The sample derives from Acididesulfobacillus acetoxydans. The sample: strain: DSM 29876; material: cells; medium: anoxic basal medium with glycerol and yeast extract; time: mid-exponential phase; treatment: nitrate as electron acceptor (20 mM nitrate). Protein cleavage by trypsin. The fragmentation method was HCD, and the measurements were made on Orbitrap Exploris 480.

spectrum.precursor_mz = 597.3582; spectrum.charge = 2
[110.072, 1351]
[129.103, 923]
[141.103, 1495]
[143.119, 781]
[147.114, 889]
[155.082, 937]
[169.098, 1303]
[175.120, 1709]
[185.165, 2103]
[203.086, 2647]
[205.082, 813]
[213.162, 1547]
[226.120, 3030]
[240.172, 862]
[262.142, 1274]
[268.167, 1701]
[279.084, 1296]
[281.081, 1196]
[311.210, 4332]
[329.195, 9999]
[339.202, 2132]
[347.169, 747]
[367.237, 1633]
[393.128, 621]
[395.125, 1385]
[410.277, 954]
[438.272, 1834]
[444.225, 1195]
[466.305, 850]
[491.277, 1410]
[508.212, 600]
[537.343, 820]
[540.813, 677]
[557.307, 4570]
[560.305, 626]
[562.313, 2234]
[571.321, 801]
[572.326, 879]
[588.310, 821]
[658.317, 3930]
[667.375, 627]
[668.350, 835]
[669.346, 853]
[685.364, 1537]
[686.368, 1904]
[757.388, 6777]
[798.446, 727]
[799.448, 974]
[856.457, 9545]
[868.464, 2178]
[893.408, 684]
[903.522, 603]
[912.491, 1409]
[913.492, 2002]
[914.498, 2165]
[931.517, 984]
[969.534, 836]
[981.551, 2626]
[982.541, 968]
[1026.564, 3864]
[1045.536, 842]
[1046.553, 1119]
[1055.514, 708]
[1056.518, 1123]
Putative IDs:
1. IVISNHILRE (confidence 90%)
Error: +7.6 ppm
Bond coverage: 3 of 9
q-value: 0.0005
Protein: Acyl-CoA dehydrogenase (DEACI_1119, A0A8S0XAY4)
Location: 371-380
Precursor neutral mass: 1192.702 Da
Identified fragments:
868.46	y7
981.55	y8 +I
491.28	y8^2+
540.81	y9^2+ +V
213.16	b2 +IV
185.17	a2
110.07	imm. H
Probable co-eluting peptide: APGIVVVDDPGR (2+), giving b2 169.10, y1 175.12, b3 226.12, y3 329.20, b4 339.20, b5 438.27, b6 537.34, y6 658.32, y7 757.39, y8 856.46, y9 969.53, y10 1026.56